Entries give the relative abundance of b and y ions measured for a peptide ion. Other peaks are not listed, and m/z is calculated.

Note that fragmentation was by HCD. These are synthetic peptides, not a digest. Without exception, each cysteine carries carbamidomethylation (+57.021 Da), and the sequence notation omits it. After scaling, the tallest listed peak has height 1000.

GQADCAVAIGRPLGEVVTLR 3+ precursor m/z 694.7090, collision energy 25
175.119 : 22 (y1)
186.087 : 461 (b2)
257.124 : 145 (b3)
372.151 : 66 (b4)
532.182 : 37 (b5)
550.269 : 31 (b11++)
570.348 : 33 (y10++)
598.859 : 492 (y11++)
603.219 : 46 (b6)
655.401 : 244 (y12++)
690.920 : 739 (y13++)
702.288 : 52 (b7)
740.454 : 376 (y14++)
773.325 : 18 (b8)
775.972 : 274 (y15++)
855.988 : 280 (y16++)
886.409 : 34 (b9)
913.501 : 527 (y17++)
949.020 : 1000 (y18++)
983.588 : 48 (y9)

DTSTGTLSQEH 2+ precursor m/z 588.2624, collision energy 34
156.077 : 934 (y1)
217.082 : 579 (b2)
285.119 : 365 (y2)
304.114 : 25 (b3)
405.162 : 25 (b4)
413.178 : 131 (y3)
500.210 : 786 (y4)
563.231 : 22 (b6)
613.294 : 448 (y5)
714.342 : 266 (y6)
771.363 : 1000 (y7)
872.411 : 275 (y8)
959.443 : 242 (y9)

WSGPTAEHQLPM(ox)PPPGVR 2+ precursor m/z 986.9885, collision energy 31
175.119 : 253 (y1)
428.262 : 179 (y4)
525.314 : 157 (y5)
600.278 : 69 (b6)
622.367 : 907 (y6)
622.832 : 106 (y11++)
729.320 : 100 (b7)
773.396 : 54 (y14++)
821.922 : 260 (y15++)
850.433 : 589 (y16++)
866.455 : 1000 (y8)
893.949 : 262 (y17++)
979.539 : 396 (y9)
994.438 : 362 (b9)
1107.522 : 752 (b10)
1204.575 : 65 (b11)
1244.657 : 302 (y11)
1351.610 : 170 (b12)
1373.699 : 146 (y12)
1444.737 : 59 (y13)

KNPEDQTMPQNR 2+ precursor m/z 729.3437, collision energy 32
175.119 : 58 (y1)
243.145 : 210 (b2)
514.273 : 355 (y4)
584.267 : 86 (b5)
608.275 : 358 (y10++)
645.314 : 94 (y5)
746.361 : 163 (y6)
874.420 : 236 (y7)
989.447 : 235 (y8)
1118.490 : 60 (y9)
1215.542 : 1000 (y10)
1329.585 : 130 (y11)

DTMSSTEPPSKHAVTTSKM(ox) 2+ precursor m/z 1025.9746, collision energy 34
166.053 : 108 (y1)
217.082 : 263 (b2)
294.148 : 397 (y2)
348.122 : 230 (b3)
381.180 : 305 (y3)
435.154 : 492 (b4)
482.228 : 222 (y4)
522.186 : 40 (b5)
583.276 : 383 (y5)
623.234 : 64 (b6)
650.340 : 1000 (y12++)
682.344 : 138 (y6)
685.306 : 70 (b13++)
734.840 : 73 (b14++)
752.277 : 115 (b7)
753.381 : 144 (y7)
765.385 : 71 (y14++)
808.901 : 174 (y15++)
852.417 : 135 (y16++)
879.404 : 58 (b17++)
890.440 : 231 (y8)
917.937 : 89 (y17++)
943.452 : 312 (b18++)
968.461 : 129 (y18++)
1105.567 : 83 (y10)
1202.620 : 146 (y11)
1299.673 : 892 (y12)
1369.605 : 68 (b13)
1468.674 : 68 (b14)

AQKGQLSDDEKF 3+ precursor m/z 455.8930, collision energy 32
166.086 : 419 (y1)
200.103 : 318 (b2)
257.143 : 20 (b5++)
294.181 : 1000 (y2)
313.685 : 22 (b6++)
328.198 : 51 (b3)
370.659 : 24 (y6++)
385.219 : 100 (b4)
423.224 : 405 (y3)
513.278 : 669 (b5)
538.251 : 312 (y4)
583.788 : 83 (y10++)
626.362 : 126 (b6)
653.278 : 410 (y5)
740.310 : 613 (y6)
853.394 : 114 (y7)
1038.474 : 90 (y9)

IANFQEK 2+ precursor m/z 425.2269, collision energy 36
147.113 : 391 (y1)
185.128 : 623 (b2)
276.155 : 385 (y2)
299.171 : 72 (b3)
404.214 : 423 (y3)
551.282 : 742 (y4)
665.325 : 635 (y5)
736.362 : 1000 (y6)

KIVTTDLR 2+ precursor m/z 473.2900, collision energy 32
175.119 : 113 (y1)
242.186 : 72 (b2)
272.179 : 5 (b5++)
288.203 : 770 (y2)
341.255 : 49 (b3)
403.230 : 19 (y3)
442.302 : 9 (b4)
504.278 : 50 (y4)
543.350 : 11 (b5)
605.325 : 304 (y5)
658.377 : 94 (b6)
704.394 : 1000 (y6)
817.478 : 399 (y7)

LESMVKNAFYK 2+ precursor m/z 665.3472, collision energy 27
147.113 : 206 (y1)
243.134 : 304 (b2)
310.176 : 204 (y2)
330.166 : 203 (b3)
457.245 : 56 (y3)
461.206 : 25 (b4)
500.768 : 61 (y8++)
528.282 : 31 (y4)
544.284 : 1000 (y9++)
560.275 : 33 (b5)
608.805 : 310 (y10++)
642.325 : 131 (y5)
770.420 : 272 (y6)
802.413 : 19 (b7)
869.488 : 280 (y7)
873.450 : 58 (b8)
1000.528 : 128 (y8)
1020.518 : 155 (b9)
1087.560 : 538 (y9)
1183.582 : 104 (b10)
1216.603 : 52 (y10)

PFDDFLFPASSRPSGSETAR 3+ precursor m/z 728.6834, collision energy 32
175.119 : 105 (y1)
245.128 : 476 (b2)
282.143 : 30 (y5++)
347.204 : 55 (y3)
360.155 : 334 (b3)
475.182 : 312 (b4)
567.779 : 23 (y11++)
603.297 : 28 (y12++)
622.251 : 104 (b5)
651.823 : 1000 (y13++)
707.332 : 78 (y7)
725.358 : 887 (y14++)
735.335 : 80 (b6)
781.900 : 665 (y15++)
804.385 : 102 (y8)
855.434 : 520 (y16++)
912.947 : 350 (y17++)
970.461 : 893 (y18++)
1043.995 : 465 (y19++)